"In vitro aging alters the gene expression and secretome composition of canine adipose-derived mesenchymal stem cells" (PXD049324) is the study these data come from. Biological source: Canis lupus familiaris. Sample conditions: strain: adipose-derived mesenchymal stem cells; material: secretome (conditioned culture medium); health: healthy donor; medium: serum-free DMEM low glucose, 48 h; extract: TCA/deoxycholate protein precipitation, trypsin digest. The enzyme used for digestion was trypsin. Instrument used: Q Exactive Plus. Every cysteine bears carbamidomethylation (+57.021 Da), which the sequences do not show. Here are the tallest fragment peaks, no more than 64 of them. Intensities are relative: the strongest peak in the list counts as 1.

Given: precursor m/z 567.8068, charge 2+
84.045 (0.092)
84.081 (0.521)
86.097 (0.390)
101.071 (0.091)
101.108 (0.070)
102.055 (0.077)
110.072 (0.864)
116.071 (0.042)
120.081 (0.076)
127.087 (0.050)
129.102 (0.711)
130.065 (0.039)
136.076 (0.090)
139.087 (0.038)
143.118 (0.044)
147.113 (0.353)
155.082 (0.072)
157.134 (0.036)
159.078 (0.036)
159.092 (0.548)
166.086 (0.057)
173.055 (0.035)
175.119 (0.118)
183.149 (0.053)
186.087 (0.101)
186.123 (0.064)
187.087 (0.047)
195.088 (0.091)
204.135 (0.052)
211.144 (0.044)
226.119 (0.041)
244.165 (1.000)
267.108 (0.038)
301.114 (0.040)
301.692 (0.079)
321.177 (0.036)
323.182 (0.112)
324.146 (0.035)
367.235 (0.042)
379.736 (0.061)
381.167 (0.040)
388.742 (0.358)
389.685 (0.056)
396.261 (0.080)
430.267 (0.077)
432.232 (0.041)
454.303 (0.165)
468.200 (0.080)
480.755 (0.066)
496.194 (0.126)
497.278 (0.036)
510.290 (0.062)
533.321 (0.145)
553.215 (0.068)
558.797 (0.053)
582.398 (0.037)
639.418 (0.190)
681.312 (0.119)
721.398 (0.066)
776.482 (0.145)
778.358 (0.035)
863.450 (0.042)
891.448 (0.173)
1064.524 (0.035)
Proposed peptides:
  DGWHGKPLPK - high, 99%
Error: +0.8 ppm; Explained intensity: 77%; Backbone bonds with an ion: 9 of 9; Protein: transketolase (TKT, A0A8P0P403); Order not fixed by the main ion series: none
Fragment annotation: 84.081 immonium K-NH3, 86.097 immonium L/I, 101.108 immonium K, 110.072 immonium H, 129.102 y1-H2O, 147.113 y1, 159.092 immonium W, 173.055 b2, 183.149 internal-PL-CO, 186.123 internal-GK, 195.088 internal-HG, 211.144 internal-PL, 244.165 y2, 323.182 internal-HGK, 324.146 internal-WH, 381.167 b7-NH3++, 388.742 y7++, 389.685 b7++, 396.261 internal-GKPL, 454.303 y4, 468.200 a4, 496.194 b4, 510.290 y9++, 553.215 b5, 558.797 parent-H2O++, 582.398 y5, 639.418 y6, 681.312 b6, 776.482 y7, 778.358 b7, 863.450 a8, 891.448 b8